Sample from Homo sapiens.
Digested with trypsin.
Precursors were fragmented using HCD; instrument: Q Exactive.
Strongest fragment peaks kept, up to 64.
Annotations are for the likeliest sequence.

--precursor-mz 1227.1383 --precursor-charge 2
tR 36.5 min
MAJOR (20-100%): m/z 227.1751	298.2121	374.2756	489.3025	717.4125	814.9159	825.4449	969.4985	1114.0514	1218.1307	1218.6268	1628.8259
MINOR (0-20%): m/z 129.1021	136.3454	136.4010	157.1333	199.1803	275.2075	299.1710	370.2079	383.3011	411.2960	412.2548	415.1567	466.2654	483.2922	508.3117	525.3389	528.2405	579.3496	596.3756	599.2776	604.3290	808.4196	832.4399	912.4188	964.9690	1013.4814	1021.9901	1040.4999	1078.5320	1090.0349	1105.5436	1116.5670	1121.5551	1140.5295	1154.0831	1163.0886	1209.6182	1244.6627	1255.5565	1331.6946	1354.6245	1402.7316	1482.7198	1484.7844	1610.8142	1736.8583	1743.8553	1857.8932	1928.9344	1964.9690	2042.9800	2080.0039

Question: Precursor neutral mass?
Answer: Mass (neutral) 2452.262 Da, computed as (m/z − 1.00728) × 2.

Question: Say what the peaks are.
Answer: 129.1021 (y1-H2O) | 199.1803 (a2) | 227.1751 (b2) | 275.2075 (y2) | 298.2121 (b3) | 299.1710 (internal AIN) | 370.2079 (internal AINA) | 374.2756 (y3) | 383.3011 (a4) | 411.2960 (b4) | 412.2548 (internal IAIN) | 415.1567 (internal NAND) | 489.3025 (y4) | 508.3117 (b5-NH3) | 525.3389 (b5) | 579.3496 (b6-NH3) | 596.3756 (b6) | 604.3290 (y5) | 717.4125 (y6) | 808.4196 (b8-NH3) | 814.9159 (y14^2) | 825.4449 (b8) | 832.4399 (y7) | 964.9690 (y17^2) | 969.4985 (y8) | 1013.4814 (y18-NH3^2) | 1021.9901 (y18^2) | 1040.4999 (b19^2) | 1078.5320 (y19^2) | 1090.0349 (b20^2) | 1105.5436 (b11-NH3) | 1114.0514 (y20^2) | 1116.5670 (y9) | 1154.0831 (b21^2) | 1209.6182 (b12) | 1218.1307 (p-H2O^2) | 1218.6268 (p-NH3^2) | 1244.6627 (y10) | 1331.6946 (y11) | 1402.7316 (y12) | 1484.7844 (b14) | 1610.8142 (y14-H2O) | 1628.8259 (y14) | 1736.8583 (b16) | 1743.8553 (y15) | 1857.8932 (y16) | 1928.9344 (y17) | 1964.9690 (b18) | 2042.9800 (y18) | 2080.0039 (b19)

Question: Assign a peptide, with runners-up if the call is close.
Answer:
* LIAINANDPEASKFHDIDDVKK (confidence 99%)

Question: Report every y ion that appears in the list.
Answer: y2, y3, y4, y5, y6, y7, y8, y9, y10, y11, y12, y14, y15, y16, y17, y18, y19 and y20.

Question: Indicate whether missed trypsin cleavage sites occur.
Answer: 2, after K13 and K21.

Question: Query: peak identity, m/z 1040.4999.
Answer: m/z 1040.4999 is b19^2: the first 19 residues (LIAINANDPEASKFHDIDD), charge 2+.

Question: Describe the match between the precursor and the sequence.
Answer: m/z calculated: 1227.1372. Resulting error: +0.9 ppm.